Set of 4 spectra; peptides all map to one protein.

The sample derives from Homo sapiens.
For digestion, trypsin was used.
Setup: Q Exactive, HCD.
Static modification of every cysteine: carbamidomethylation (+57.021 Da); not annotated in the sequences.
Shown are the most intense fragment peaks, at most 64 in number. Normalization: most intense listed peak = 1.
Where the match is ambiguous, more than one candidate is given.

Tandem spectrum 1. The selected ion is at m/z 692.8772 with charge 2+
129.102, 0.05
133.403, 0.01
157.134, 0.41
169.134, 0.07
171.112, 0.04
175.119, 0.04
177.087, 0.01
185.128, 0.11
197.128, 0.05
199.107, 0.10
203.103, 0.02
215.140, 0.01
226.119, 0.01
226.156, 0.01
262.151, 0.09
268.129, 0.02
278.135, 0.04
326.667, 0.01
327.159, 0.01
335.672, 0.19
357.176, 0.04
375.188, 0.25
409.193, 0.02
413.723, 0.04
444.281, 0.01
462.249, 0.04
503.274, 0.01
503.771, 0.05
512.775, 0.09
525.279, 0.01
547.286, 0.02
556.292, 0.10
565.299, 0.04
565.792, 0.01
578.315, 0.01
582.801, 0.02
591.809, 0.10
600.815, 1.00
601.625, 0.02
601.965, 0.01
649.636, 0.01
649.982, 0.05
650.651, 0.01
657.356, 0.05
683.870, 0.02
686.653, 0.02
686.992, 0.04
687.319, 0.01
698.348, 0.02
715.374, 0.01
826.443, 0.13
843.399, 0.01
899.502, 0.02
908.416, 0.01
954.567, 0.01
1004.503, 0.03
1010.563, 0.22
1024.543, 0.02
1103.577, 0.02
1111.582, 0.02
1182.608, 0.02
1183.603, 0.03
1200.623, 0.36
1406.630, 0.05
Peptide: AIPVSREEKPTSA (99%)
Annotated peaks: y11(2+) = 600.82 | a2 = 157.13 | y11 = 1200.62 | y4 = 375.19 | b9 = 1010.56 | b2 = 185.13 | y11-H2O(2+) = 591.81 | PT internal = 199.11 | PV-CO internal = 169.13 | y12(2+) = 657.36 | PV internal = 197.13 | y4-H2O = 357.18 | PT-CO internal = 171.11 | y3 = 278.14 | y9 = 1004.50 | y11-NH3 = 1183.60 | y10 = 1103.58 | PVSREE internal = 698.35 | y11-H2O = 1182.61 | p-H2O(2+) = 683.87 | KP internal = 226.16 | y2 = 177.09

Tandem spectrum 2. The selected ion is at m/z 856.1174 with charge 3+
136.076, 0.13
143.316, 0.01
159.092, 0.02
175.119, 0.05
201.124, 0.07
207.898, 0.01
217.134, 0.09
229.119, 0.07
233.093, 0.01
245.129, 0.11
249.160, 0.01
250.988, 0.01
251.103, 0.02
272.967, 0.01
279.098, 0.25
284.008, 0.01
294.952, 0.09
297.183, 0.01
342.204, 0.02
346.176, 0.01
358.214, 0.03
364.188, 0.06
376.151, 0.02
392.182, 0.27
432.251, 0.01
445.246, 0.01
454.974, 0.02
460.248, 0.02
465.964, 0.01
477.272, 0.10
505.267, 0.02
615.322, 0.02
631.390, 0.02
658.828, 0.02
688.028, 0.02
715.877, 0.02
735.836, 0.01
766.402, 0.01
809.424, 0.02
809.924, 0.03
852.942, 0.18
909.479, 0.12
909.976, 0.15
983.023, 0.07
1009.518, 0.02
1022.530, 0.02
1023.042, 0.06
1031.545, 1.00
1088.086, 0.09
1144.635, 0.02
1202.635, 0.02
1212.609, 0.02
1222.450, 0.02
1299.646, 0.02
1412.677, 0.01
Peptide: YDLLPFLSSTISPYYRQSLFR (99%)
Annotated peaks: y17(2+) = 1031.55 | b3 = 392.18 | b2 = 279.10 | y14(2+) = 852.94 | y15(2+)+i = 909.98 | Imm-Y = 136.08 | y15(2+) = 909.48 | PF internal = 245.13 | a4 = 477.27 | PF-CO internal = 217.13 | y18(2+) = 1088.09 | y16(2+) = 983.02 | LS internal = 201.12 | DL internal = 229.12 | a3 = 364.19 | y1 = 175.12 | LPF internal = 358.21 | y13(2+)+i = 809.92 | DLL internal = 342.20 | y17-H2O(2+) = 1022.53 | b4 = 505.27 | y13(2+) = 809.42 | y19(2+) = 1144.64 | a2 = 251.10 | y9-NH3 = 1212.61 | y10-NH3 = 1299.65 | y9(2+) = 615.32 | PFLS internal = 445.25

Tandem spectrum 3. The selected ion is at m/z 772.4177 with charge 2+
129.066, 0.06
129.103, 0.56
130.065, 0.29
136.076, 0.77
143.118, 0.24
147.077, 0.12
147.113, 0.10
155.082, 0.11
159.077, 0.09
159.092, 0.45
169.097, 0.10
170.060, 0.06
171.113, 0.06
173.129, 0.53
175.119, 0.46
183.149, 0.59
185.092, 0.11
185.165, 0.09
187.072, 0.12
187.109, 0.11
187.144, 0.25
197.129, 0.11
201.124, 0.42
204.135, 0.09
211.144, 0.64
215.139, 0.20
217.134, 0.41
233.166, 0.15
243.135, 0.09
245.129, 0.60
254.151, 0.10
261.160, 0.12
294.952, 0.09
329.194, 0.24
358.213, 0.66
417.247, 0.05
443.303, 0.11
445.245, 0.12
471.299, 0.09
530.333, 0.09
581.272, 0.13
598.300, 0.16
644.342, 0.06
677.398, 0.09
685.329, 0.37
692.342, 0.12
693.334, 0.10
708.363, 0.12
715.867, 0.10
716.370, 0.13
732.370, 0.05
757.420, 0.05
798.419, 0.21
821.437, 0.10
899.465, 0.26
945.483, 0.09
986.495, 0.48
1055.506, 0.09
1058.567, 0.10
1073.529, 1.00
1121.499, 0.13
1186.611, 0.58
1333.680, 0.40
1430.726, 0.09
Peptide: LPFLSSTISPYYR (99%)
Annotated peaks: y9 = 1073.53 | Imm-Y = 136.08 | b3 = 358.21 | b2 = 211.14 | PF internal = 245.13 | a2 = 183.15 | y10 = 1186.61 | LS-CO internal = 173.13 | y8 = 986.50 | y1 = 175.12 | LS internal = 201.12 | PF-CO internal = 217.13 | y11 = 1333.68 | y5 = 685.33 | y7 = 899.47 | TI-CO internal = 187.14 | y6 = 798.42 | TI internal = 215.14 | y4 = 598.30 | FL-CO internal = 233.17 | y12(2+)+i = 716.37 | y4-NH3 = 581.27 | FL internal = 261.16 | PFLS internal = 445.25 | TI-H2O internal = 197.13 | a4 = 443.30 | SP internal = 185.09 | y12(2+) = 715.87 | y12 = 1430.73 | b4 = 471.30

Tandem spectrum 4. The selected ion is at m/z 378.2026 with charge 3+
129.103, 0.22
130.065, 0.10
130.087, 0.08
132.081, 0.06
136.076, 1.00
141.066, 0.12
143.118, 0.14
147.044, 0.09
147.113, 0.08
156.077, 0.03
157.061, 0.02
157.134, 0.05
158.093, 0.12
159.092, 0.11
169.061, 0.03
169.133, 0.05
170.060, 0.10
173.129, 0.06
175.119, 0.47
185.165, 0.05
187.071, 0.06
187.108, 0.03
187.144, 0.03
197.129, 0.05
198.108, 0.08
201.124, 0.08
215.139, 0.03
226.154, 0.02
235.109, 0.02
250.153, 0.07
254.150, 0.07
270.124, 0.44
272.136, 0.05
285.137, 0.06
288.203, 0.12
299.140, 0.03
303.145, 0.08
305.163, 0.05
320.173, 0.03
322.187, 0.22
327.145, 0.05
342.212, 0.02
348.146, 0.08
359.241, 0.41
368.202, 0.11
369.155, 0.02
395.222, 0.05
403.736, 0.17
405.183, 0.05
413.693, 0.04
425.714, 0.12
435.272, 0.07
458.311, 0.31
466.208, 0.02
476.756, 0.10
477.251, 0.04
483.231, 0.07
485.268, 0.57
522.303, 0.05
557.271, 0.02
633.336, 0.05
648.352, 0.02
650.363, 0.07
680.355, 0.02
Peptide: YYRQSLFR (99%)
Annotated peaks: Imm-Y = 136.08 | y7(2+) = 485.27 | y1 = 175.12 | y2 = 322.19 | y6(2+) = 403.74 | y1-NH3 = 158.09 | y7-NH3(2+) = 476.76 | SL internal = 201.12 | y3 = 435.27 | y5 = 650.36 | b3 = 483.23 | SL-CO internal = 173.13 | y5-NH3 = 633.34 | y6-NH3(2+) = 395.22 | y2-NH3 = 305.16 | y4 = 522.30 | YR internal = 320.17 | a2 = 299.14 | b3-NH3 = 466.21

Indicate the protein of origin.
Alpha-crystallin A chain (CRYAA, P02489).

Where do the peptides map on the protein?
YDLLPFLSSTISPYYRQSLFR (34-54), LPFLSSTISPYYR (37-49), YYRQSLFR (47-54), AIPVSREEKPTSA (158-170).

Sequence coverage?
covered=34; length=173 residues; coverage=20%